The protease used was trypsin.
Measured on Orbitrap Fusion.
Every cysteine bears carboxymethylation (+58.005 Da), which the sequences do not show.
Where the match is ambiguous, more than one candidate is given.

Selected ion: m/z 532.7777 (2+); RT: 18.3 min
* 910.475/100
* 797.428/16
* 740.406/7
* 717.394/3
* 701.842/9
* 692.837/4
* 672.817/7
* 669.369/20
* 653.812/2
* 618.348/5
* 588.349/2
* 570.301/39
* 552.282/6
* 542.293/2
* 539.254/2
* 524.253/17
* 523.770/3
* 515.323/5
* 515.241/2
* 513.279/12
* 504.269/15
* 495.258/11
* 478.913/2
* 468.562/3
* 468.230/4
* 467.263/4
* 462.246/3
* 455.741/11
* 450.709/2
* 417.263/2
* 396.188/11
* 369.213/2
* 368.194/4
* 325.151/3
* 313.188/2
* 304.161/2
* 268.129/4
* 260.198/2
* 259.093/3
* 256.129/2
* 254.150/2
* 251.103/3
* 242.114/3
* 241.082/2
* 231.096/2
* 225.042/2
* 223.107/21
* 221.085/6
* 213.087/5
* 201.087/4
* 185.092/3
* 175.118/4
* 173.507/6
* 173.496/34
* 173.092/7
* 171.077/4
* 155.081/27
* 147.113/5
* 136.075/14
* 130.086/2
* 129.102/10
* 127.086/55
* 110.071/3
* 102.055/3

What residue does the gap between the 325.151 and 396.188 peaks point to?
The residue mass of alanine (A) is 71.037, which matches the gap of 71.037.

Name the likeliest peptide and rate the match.
GPP(+15.99)GAVGPSGPR
How sure: highly likely

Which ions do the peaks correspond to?
127.086 -> a2 | 155.081 -> b2 | 171.077 -> internal P(+15.99)G | 175.118 -> y1 | 185.092 -> internal PS | 242.114 -> internal P(+15.99)GA | 254.150 -> internal VGP | 268.129 -> b3 | 325.151 -> b4 | 368.194 -> a5 | 396.188 -> b5 | 455.741 -> y10²⁺ | 467.263 -> a6 | 495.258 -> b6 | 504.269 -> y11²⁺ | 513.279 -> y5 | 523.770 -> parent-H2O²⁺ | 552.282 -> b7 | 570.301 -> y6 | 669.369 -> y7 | 740.406 -> y8 | 797.428 -> y9 | 910.475 -> y10